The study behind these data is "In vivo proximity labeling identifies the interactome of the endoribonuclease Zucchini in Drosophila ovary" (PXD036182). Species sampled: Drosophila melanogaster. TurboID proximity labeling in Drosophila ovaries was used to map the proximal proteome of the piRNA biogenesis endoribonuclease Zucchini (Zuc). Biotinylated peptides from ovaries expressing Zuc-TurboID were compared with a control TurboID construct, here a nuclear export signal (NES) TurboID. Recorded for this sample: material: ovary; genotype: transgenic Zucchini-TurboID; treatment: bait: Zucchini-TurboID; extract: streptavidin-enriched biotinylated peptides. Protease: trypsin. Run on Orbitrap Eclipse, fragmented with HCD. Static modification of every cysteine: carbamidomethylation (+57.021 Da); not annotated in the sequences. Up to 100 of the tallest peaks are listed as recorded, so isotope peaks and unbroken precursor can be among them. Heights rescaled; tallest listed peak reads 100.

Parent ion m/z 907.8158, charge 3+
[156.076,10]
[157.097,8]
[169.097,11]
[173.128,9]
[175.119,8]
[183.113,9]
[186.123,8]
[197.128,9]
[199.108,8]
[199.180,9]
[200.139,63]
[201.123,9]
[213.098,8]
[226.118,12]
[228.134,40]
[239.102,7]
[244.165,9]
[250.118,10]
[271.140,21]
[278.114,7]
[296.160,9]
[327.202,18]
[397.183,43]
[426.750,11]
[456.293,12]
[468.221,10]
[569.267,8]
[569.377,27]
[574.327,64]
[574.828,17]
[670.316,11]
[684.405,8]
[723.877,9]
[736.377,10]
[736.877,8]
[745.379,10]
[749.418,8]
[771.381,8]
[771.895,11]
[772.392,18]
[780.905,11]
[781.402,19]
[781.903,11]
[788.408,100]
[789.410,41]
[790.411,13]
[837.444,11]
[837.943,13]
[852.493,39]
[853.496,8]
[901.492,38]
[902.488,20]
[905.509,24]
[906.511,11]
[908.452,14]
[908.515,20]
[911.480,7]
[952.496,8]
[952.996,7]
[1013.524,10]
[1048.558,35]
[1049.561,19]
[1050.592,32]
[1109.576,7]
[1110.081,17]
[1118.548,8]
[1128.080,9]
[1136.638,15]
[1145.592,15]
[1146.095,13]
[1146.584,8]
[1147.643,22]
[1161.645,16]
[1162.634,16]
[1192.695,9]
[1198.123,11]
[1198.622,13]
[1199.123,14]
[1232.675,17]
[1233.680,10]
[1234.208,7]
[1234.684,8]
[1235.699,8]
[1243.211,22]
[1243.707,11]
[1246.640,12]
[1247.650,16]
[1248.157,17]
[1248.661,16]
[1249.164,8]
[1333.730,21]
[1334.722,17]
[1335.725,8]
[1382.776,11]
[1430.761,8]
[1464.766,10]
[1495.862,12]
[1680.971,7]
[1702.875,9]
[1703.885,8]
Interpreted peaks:
| m/z | ion |
|---|---|
| 175.12 | y1 |
| 788.41 | y7 |
| 901.49 | y8 |
| 1048.56 | y9 |
| 1161.65 | y10 |
| 1232.68 | y11 |
| 1333.73 | y12 |
| 1464.77 | y13 |
| 1702.88 | y15 |
| 1013.52 | y18^2+ |
| 1198.12 | y22^2+ |
| 1247.65 | y23^2+ |
| 228.13 | b2 |
| 327.20 | b3 |
| 745.38 | b14^2+ |
| 780.91 | b15^2+ |
| 837.44 | b16^2+ |
| 1110.08 | b21^2+ |
| 771.38 | y7-17 |
| 723.88 | y13-18^2+ |
| 736.38 | b14-18^2+ |
| 771.90 | b15-18^2+ |
| 772.39 | b15-17^2+ |
| 200.14 | a2 |
| 736.88 | b14-18^2+ isotope |
| 781.40 | b15^2+ isotope |
| 781.90 | b15^2+ 2nd isotope |
| 789.41 | y7 isotope |
| 790.41 | y7 2nd isotope |
| 837.94 | b16^2+ isotope |
| 902.49 | y8 isotope |
| 1049.56 | y9 isotope |
| 1198.62 | y22^2+ isotope |
| 1199.12 | y22^2+ 2nd isotope |
| 1233.68 | y11 isotope |
| 1234.68 | y11 2nd isotope |
| 1248.16 | y23^2+ isotope |
| 1248.66 | y23^2+ 2nd isotope |
| 1249.16 | y23^2+ 3rd isotope |
| 1703.89 | y15 isotope |
Candidate peptides: {"NIVAANIHSVTHMTALFLPGMISQR": 0.99}
Calculated monoisotopic mass: 2720.4254 Da | Precursor error: +0.0 ppm | Intensity explained: 48% | Cleavages seen: 13 of 24 | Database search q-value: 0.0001 | Neutral mass: 2720.426 Da | Order taken from the database: N1-I2, A4-I7, H8-V10, T11-H12, P19-M21, I22-Q24